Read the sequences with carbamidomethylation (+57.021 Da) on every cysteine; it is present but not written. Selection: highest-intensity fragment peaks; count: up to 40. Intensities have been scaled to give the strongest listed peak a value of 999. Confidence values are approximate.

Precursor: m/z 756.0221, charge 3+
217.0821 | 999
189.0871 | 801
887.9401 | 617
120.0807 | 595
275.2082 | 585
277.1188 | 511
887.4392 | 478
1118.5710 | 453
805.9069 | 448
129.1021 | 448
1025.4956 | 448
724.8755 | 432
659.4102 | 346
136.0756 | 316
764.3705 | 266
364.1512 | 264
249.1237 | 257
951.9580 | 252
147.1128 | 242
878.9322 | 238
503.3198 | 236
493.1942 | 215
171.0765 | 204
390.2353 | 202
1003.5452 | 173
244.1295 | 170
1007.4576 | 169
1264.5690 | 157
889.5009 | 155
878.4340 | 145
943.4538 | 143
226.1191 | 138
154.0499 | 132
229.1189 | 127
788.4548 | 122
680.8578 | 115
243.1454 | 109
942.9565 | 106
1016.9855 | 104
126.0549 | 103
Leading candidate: SEFEYSYNKN(deam)NTEGVIDKK (0.90)
Modified residues: deamidation on N10 | Explained intensity: 87% | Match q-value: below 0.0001 | Residues the ladder does not order: S1-E2, S6-Y7, N8-K9, G14-V15
Fragment matches: y_1 (147.1128), y_2 (275.2082), y_3 (390.2353), y_4 (503.3198), y_6 (659.4102), y_7 (788.4548), y_8 (889.5009), y_9 (1003.5452), y_10 (1118.5710), y_12^2 (680.8578), y_14^2 (805.9069), y_15^2 (887.4392), y_16^2 (951.9580), y_17^2 (1025.4956), b_2 (217.0821), b_3 (364.1512), b_4 (493.1942), y_1-18 (129.1021), y_15-18^2 (878.4340), y_15-17^2 (878.9322), y_16-18^2 (942.9565), y_16-17^2 (943.4538), y_17-17^2 (1016.9855), a_2 (189.0871), internal ID (229.1189), internal NK (243.1454), internal KN(deam) (244.1295), internal EF-28 (249.1237), internal EF (277.1188), imm F (120.0807), imm Y (136.0756), y_15^2 isotope (887.9401)

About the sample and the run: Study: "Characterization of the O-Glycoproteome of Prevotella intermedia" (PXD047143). Sample: Prevotella intermedia ATCC 25611 = DSM 20706. Proteolysis: trypsin. What were the spectra measured on? Orbitrap Fusion Lumos.